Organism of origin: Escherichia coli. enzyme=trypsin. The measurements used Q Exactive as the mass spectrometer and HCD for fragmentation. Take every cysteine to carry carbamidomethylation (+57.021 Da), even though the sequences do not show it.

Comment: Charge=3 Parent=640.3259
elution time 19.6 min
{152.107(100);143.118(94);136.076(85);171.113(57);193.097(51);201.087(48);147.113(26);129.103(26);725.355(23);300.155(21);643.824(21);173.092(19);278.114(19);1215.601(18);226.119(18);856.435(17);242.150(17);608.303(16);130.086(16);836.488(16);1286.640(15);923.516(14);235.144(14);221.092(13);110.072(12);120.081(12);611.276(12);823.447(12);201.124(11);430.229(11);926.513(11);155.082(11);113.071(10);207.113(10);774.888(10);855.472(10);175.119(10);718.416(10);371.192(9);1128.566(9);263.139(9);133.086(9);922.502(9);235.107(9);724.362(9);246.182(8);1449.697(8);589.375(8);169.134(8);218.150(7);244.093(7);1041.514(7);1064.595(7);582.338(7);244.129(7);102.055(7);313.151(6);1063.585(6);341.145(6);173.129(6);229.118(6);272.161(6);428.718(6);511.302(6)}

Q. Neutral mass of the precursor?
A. 1917.956 Da, found by subtracting 1.00728 from the m/z and multiplying the difference by 3.

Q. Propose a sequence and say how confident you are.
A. AVAEVYASSDAHEK(cr)FVK
Estimated probability: 99%

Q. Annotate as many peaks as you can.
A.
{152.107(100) n/a;143.118(94) a(2)+;136.076(85) imm. Y;171.113(57) b(2)+;193.097(51) n/a;201.087(48) internal-AE;147.113(26) y(1)+;129.103(26) y(1)-H2O+;725.355(23) y(12)++;300.155(21) internal-VAE;643.824(21) y(11)++;173.092(19) internal-AE-CO;278.114(19) n/a;1215.601(18) y(10)+;226.119(18) n/a;856.435(17) n/a;242.150(17) b(3)+;608.303(16) y(10)++;130.086(16) y(1)-NH3+;836.488(16) n/a;1286.640(15) y(11)+;923.516(14) n/a;235.144(14) internal-VY-CO;221.092(13) n/a;110.072(12) imm. H;120.081(12) imm. F;611.276(12) n/a;823.447(12) n/a;201.124(11) internal-EV-CO;430.229(11) n/a;926.513(11) y(7)+;155.082(11) n/a;113.071(10) n/a;207.113(10) internal-YA-CO;774.888(10) y(13)++;855.472(10) y(6)+;175.119(10) n/a;718.416(10) y(5)+;371.192(9) b(4)+;1128.566(9) y(9)+;263.139(9) internal-VY;133.086(9) n/a;922.502(9) n/a;235.107(9) internal-YA;724.362(9) n/a;246.182(8) y(2)+;1449.697(8) y(12)+;589.375(8) y(4)+;169.134(8) n/a;218.150(7) n/a;244.093(7) n/a;1041.514(7) n/a;1064.595(7) n/a;582.338(7) n/a;244.129(7) n/a;102.055(7) imm. E;313.151(6) n/a;1063.585(6) n/a;341.145(6) n/a;173.129(6) n/a;229.118(6) internal-EV;272.161(6) n/a;428.718(6) n/a;511.302(6) n/a}